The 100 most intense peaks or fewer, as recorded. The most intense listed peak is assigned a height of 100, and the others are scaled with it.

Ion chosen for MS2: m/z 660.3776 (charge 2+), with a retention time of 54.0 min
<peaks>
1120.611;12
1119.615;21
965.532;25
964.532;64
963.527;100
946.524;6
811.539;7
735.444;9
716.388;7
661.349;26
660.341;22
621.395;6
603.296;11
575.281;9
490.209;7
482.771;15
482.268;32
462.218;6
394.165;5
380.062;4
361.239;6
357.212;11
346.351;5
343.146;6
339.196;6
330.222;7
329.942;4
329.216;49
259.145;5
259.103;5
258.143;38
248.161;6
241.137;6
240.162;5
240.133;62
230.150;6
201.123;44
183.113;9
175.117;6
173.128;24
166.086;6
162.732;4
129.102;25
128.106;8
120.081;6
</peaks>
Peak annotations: 248.161 = y2; 361.239 = y3; 621.395 = y5; 735.444 = y6; 963.527 = y8; 482.268 = y8++; 1119.615 = y10; 201.123 = b2; 258.143 = b3; 357.212 = b4; 129.102 = y1-H2O; 183.113 = b2-H2O; 240.133 = b3-H2O; 339.196 = b4-H2O; 173.128 = a2; 230.150 = a3; 329.216 = a4; 490.209 = int PMNF; 603.296 = int PMNFL; 120.081 = imm F; 241.137 = b3-H2O 13C; 259.145 = b3 13C; 330.222 = a4 13C; 482.771 = y8++ 13C; 964.532 = y8 13C; 965.532 = y8 13C2; 1120.611 = y10 13C
Candidates:
#1 VTGVPMNFLLTK 90%
Chemical formula: C61H102N14O16S | Calculated monoisotopic mass: 1318.7319 Da | Share of listed intensity explained: 81% | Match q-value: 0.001 | From protein: DNA polymerase delta catalytic subunit (F10C2.4, P90829) | Residues: 508-519 | Neutral mass: 1318.741 Da

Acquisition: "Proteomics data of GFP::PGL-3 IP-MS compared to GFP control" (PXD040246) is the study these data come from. Sampled organism(s): Caenorhabditis elegans. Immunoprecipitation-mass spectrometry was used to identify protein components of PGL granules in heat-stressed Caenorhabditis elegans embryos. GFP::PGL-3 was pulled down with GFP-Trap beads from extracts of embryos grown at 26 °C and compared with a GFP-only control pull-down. Conditions of this sample: material: embryos; treatment: heat stress (26 °C); extract: GFP-Trap immunoprecipitation. The peptides result from digestion with trypsin. The mass spectrometer used was Orbitrap Exploris 480, with HCD as the fragmentation method.